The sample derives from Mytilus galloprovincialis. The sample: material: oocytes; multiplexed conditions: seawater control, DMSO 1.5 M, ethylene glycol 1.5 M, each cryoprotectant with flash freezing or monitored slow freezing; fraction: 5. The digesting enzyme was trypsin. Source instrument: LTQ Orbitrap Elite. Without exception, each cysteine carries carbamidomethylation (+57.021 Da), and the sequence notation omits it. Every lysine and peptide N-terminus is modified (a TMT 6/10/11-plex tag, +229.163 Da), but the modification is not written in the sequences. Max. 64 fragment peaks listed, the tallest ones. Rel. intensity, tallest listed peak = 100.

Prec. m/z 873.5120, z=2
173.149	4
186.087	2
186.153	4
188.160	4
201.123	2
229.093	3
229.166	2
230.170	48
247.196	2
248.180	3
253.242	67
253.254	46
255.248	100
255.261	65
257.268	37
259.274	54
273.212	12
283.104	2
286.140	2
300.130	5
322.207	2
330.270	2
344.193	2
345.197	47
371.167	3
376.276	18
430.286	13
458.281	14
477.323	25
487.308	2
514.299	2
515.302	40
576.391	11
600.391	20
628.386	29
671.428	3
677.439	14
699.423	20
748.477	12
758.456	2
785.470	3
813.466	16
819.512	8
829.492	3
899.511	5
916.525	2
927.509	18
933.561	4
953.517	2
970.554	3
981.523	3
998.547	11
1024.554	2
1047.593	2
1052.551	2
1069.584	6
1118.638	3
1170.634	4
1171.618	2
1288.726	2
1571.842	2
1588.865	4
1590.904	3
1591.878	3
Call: DLGLANNAATVTK
Probability correct: 99%
Formula: C70[13C]8H134N18[15N]2O24
Theoretical neutral mass: 1745.0089 Da
Share of listed intensity explained: 48%
Source protein: 3-hydroxyisobutyrate dehydrogenase (MGAL_10B085375, A0A8B6EHW7)
Protein positions: 289-301
Neutral mass: 1745.009 Da
Order not shown by the fragments: none
Identified fragments:
376.276,y1
477.323,y2
576.391,y3
677.439,y4
748.477,y5
819.512,y6
933.561,y7
1047.593,y8
1118.638,y9
345.197,b1
458.281,b2
515.302,b3
628.386,b4
699.423,b5
813.466,b6
927.509,b7
998.547,b8
1069.584,b9
1170.634,b10
916.525,y7-17
981.523,b8-17
1052.551,b9-17
430.286,a2
487.308,a3
600.391,a4
671.428,a5
785.470,a6
899.511,a7
970.554,a8
300.130,int. ANN
371.167,int. ANNA
230.170,intact tag